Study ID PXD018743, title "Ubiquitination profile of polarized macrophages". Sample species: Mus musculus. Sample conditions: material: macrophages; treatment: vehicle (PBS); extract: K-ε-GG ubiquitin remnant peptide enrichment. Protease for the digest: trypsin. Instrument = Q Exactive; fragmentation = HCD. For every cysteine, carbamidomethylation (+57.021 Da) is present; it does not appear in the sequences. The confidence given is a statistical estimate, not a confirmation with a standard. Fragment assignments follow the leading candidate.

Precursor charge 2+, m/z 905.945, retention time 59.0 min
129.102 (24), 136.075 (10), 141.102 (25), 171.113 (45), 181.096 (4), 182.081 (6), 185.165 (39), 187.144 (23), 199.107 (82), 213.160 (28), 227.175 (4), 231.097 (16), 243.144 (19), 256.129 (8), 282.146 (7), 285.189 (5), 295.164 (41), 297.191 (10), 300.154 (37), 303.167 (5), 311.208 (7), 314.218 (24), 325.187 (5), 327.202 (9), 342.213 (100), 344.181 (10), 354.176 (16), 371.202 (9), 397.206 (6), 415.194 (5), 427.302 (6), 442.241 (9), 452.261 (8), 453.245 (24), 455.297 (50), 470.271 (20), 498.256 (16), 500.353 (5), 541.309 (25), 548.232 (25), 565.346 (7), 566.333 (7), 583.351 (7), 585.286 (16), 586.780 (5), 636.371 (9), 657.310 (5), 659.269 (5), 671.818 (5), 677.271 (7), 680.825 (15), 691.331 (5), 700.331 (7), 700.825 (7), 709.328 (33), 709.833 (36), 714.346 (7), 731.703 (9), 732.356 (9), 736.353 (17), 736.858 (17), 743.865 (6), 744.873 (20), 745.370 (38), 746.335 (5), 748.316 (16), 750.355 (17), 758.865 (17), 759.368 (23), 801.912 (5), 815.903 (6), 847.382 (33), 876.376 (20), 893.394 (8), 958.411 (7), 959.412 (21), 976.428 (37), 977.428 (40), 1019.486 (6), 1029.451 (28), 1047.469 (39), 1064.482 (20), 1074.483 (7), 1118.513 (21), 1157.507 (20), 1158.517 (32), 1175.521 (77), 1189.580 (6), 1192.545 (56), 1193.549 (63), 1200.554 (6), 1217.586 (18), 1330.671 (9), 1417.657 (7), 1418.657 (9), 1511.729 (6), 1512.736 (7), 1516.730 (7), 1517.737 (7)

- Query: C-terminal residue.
  Tyrosine, Y.

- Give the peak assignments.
  m/z 182.08: y1
m/z 295.16: y2
m/z 636.37: y4
m/z 1511.73: y12
m/z 199.11: b2
m/z 300.15: b3
m/z 397.21: b4
m/z 498.26: b5
m/z 585.29: b6
m/z 732.36: b7
m/z 847.38: b8
m/z 976.43: b9
m/z 1047.47: b10
m/z 1175.52: b11
m/z 1417.66: b12
m/z 709.33: b12^2
m/z 1516.73: b13
m/z 758.87: b13^2
m/z 181.10: b2-H2O
m/z 282.15: b3-H2O
m/z 714.35: b7-H2O
m/z 958.41: b9-H2O
m/z 1029.45: b10-H2O
m/z 1157.51: b11-H2O
m/z 700.33: b12-H2O^2
m/z 700.83: b12-NH3^2
m/z 750.36: b13-NH3^2
m/z 171.11: a2
m/z 442.24: internal AQK(gg)
m/z 455.30: internal K(gg)VI
m/z 470.27: internal QK(gg)V
m/z 541.31: internal AQK(gg)V
m/z 548.23: internal PTSFD
m/z 583.35: internal QK(gg)VI
m/z 136.08: Y immonium
m/z 709.83: b12^2+i
m/z 759.37: b13^2+i
m/z 977.43: b9+i
m/z 1418.66: b12+i
m/z 1512.74: y12+i
m/z 1517.74: b13+i

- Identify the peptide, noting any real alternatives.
  TPTPTSFDEAQK(gg)VIY
Match confidence: 0.99
Other candidates: none found

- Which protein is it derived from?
  Regulator of G-protein signaling 1 (Rgs1, Q9JL25), residues 165 to 179.

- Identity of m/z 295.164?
  At m/z 295.164: y2, corresponding to the last 2 residues (IY), charge 1+.

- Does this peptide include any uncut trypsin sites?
  Zero missed sites.